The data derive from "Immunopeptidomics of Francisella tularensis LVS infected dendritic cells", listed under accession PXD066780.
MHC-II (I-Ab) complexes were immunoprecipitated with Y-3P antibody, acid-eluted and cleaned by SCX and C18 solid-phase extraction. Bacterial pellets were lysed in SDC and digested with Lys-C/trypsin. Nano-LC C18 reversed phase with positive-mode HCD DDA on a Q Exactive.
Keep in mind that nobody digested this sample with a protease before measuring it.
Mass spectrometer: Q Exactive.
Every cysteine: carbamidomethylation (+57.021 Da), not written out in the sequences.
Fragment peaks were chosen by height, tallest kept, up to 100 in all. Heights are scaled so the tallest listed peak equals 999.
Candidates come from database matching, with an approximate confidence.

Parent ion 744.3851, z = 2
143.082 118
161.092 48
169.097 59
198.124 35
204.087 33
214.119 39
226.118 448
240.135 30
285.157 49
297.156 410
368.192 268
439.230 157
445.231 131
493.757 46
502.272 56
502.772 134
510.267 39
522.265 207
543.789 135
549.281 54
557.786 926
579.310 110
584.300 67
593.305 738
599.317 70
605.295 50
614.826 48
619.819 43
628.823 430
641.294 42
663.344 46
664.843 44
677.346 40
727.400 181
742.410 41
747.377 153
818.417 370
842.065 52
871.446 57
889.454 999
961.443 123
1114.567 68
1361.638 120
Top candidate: APGPSHTVAAPQAAAAA - 99%
PTMs: none; Calculated monoisotopic mass: 1486.7528 Da; Cleavages seen: 10 of 16; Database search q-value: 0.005; Protein match: Nuclear pore complex protein Nup214 (Nup214, Q80U93); Location: 1085-1101; Neutral mass: 1486.756 Da; Order not shown by the fragments: A1-P2, P4-V8
Assigned peaks: 161.092 = y2, 599.317 = y7, 169.097 = b2, 226.118 = b3, 747.377 = b8, 818.417 = b9, 889.454 = b10, 445.231 = b10++, 493.757 = b11++, 1114.567 = b12, 557.786 = b12++, 593.305 = b13++, 628.823 = b14++, 143.082 = y2-H2O, 214.119 = y3-H2O, 285.157 = y4-H2O, 871.446 = b10-H2O, 584.300 = b13-H2O++, 619.819 = b14-H2O++, 198.124 = a3, 240.135 = internal AAP, 297.156 = internal APQ, 368.192 = internal AAPQ, 439.230 = internal PQAAA, 510.267 = internal PQAAAA, 522.265 = internal PSHTV